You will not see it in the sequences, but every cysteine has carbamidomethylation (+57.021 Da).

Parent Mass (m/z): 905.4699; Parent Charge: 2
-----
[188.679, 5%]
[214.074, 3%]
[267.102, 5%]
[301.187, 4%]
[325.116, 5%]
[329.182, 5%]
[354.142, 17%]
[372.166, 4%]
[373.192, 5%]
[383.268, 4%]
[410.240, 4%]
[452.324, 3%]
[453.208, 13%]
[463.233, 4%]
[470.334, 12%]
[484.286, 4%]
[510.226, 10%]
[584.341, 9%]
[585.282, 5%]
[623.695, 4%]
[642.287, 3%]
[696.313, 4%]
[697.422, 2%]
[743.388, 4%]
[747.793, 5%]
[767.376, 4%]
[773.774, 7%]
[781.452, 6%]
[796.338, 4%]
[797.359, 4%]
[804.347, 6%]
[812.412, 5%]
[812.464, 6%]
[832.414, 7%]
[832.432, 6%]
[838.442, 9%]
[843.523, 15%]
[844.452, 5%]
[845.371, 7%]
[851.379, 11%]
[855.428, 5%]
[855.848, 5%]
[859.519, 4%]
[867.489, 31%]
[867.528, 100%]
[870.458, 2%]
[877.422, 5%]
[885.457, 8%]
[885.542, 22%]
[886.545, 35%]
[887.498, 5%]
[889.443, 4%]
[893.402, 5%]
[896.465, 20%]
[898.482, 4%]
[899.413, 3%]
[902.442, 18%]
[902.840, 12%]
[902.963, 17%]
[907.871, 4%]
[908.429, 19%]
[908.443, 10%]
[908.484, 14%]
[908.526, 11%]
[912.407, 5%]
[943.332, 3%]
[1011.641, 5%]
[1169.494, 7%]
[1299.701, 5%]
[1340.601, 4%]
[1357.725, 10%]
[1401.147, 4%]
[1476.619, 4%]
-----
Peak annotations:
896.465 → prec-H2O++
354.142 → b3
453.208 → b4
470.334 → y4
510.226 → b5
1357.725 → y13
832.414 → b16++
832.432 → y16-NH3++
1340.601 → b13
452.324 → y4-H2O
Candidates:
- ESHVGSSDENGLKPILK, fairly confident, 90%
Calculated mass: 1808.9268 Da; Order taken from the database: E1-H3, S6-K13, P14-L16

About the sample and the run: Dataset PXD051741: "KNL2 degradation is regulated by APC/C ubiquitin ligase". Sample: Arabidopsis thaliana. The proteins had been digested by trypsin. Run on maXis.